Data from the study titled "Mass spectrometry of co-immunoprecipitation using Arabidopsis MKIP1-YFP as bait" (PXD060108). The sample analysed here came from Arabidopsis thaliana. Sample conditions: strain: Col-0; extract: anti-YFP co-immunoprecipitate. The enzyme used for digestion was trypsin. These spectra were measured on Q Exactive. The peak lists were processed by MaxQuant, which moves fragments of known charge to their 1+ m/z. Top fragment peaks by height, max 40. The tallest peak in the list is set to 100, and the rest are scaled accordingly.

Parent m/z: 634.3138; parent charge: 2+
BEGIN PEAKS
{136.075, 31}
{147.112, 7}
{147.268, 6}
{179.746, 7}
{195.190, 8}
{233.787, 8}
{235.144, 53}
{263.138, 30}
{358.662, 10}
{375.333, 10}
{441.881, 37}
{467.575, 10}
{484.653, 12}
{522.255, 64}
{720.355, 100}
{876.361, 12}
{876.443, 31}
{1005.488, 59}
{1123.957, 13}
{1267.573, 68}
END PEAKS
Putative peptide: VYEGVPTPYDK
Reliability: 99%
Formula: C59H86N12O19
Matched intensity: 65%
Measured neutral mass: 1266.613 Da
Labelled peaks:
136.075 Imm-Y
147.112 y1
235.144 a2
263.138 b2
522.255 y4
720.355 y6
876.443 y8
1005.488 y9